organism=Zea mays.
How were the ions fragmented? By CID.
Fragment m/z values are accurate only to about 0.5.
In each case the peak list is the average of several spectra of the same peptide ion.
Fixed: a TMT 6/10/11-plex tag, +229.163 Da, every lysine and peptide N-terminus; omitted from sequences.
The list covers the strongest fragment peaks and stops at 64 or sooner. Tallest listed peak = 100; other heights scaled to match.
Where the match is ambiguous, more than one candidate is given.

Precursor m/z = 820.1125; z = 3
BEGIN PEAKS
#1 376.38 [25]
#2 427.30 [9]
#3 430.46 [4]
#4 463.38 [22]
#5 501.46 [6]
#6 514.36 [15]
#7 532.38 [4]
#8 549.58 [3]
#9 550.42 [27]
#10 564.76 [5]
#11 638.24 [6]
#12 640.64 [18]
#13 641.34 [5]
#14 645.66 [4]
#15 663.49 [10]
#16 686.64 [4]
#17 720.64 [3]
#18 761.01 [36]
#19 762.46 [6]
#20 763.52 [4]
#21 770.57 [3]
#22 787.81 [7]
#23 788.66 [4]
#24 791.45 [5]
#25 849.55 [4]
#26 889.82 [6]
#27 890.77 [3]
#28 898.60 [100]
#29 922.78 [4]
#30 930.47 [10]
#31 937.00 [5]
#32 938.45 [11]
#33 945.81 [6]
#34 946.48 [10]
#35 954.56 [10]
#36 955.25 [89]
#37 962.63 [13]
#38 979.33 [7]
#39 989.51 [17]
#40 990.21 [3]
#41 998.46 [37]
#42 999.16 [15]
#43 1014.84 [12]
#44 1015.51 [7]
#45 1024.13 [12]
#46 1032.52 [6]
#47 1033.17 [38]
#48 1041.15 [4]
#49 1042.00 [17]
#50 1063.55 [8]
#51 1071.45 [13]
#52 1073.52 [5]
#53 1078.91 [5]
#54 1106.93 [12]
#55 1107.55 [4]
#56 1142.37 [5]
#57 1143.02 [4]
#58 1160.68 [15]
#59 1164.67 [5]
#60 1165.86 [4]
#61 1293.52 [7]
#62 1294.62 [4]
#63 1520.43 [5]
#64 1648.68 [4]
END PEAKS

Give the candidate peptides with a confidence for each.
SSPFNSLTTENLQFLSSK (99%)

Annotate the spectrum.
{"b(14)++": 898.60, "b(15)++": 955.25, "b(17)-H2O++": 1033.17, "b(16)++": 998.46, "b(12)++": 761.01, "y(3)": 550.42, "y(1)": 376.38, "y(2)": 463.38, "b(16)-H2O++": 989.51, "b(17)++": 1042.00, "b(7)": 962.63, "y(17)++": 1071.45, "y(6)": 938.45, "y(4)": 663.49, "b(8)": 1063.55, "b(3)": 501.46, "b(5)": 762.46, "b(9)": 1164.67, "b(6)": 849.55, "b(5) isotope": 763.52}

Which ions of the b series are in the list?
b3, b5, b6, b7, b8, b9, b12, b14, b15, b16 and b17.

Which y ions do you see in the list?
y1, y2, y3, y4, y6 and y17.

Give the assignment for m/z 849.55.
The peak at m/z 849.55 is the ion b(6), which here means the first 6 residues (SSPFNS), charge 1+.